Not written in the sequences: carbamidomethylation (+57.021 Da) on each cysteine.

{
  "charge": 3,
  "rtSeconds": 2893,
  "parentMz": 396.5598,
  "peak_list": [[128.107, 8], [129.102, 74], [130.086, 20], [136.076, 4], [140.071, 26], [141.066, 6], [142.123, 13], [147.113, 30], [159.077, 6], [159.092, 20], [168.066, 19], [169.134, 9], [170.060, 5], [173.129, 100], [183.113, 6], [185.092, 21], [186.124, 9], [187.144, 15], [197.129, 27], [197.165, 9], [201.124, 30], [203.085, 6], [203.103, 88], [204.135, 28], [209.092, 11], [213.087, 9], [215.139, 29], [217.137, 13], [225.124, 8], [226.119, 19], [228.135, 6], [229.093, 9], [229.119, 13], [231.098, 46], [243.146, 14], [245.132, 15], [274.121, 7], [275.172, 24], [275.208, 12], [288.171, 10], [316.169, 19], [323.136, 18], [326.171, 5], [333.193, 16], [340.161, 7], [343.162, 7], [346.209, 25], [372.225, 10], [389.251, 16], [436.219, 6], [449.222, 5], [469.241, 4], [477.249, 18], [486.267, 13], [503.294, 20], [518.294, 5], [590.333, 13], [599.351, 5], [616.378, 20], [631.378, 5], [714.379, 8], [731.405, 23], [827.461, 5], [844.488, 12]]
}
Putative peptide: ITELDLNNKK
Match probability: 99%
Mods: none
Chemical formula: C51H90N14O18
Error: +1.5 ppm
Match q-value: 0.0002
Source protein: 4-hydroxy-3-methylbut-2-enyl diphosphate reductase (ispH, Q8RI52)
Location: 701-710
Organism: Fusobacterium nucleatum
Precursor neutral mass: 1186.658 Da
Marked peaks: y1-H2O+ 129.10, y1-NH3+ 130.09, y1+ 147.11, a2+ 187.14, b2-H2O+ 197.13, b2+ 215.14, y2+ 275.21, b3-H2O+ 326.17, internal DLN 343.16, y3-NH3+ 372.23, y3+ 389.25, y4-NH3+ 486.27, y4+ 503.29, y5-NH3+ 599.35, y5+ 616.38, y6-NH3+ 714.38, y6+ 731.41, y7-NH3+ 827.46, y7+ 844.49

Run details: Organism(s): Fusobacterium nucleatum subsp. nucleatum ATCC 23726. The sample: strain: ATCC 23726; material: cells; genome: NZ_CP028109.1. enzyme=trypsin. MS/MS on Orbitrap Fusion, fragmentation by HCD.